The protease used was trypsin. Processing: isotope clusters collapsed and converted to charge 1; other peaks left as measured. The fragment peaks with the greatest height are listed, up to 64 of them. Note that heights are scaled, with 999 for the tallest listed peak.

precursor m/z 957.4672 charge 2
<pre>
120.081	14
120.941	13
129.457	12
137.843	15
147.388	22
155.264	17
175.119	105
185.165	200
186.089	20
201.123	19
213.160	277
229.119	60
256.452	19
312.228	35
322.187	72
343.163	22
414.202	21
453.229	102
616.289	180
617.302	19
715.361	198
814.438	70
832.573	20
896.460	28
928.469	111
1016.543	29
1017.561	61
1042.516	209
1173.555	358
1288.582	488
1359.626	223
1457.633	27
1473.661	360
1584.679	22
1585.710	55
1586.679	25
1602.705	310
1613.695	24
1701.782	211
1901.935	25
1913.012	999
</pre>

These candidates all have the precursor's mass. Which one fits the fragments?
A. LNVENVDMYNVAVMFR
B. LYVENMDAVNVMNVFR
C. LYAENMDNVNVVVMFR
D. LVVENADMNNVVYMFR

Option D. Ion matches (b and y): 3 for A, 2 for B, 3 for C and 15 for D.

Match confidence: almost certain, 99%
What each peak is: 120.081 [imm. F], 175.119 [y1], 185.165 [a2], 186.089 [int NA], 201.123 [int VE-CO], 213.160 [b2], 229.119 [int VE], 312.228 [b3], 322.187 [y2], 343.163 [int VEN], 414.202 [int VENA], 453.229 [y3], 616.289 [y4], 715.361 [y5], 928.469 [y7], 1042.516 [y8], 1173.555 [y9], 1288.582 [y10], 1359.626 [y11], 1473.661 [y12], 1584.679 [y13-H2O], 1602.705 [y13], 1701.782 [y14]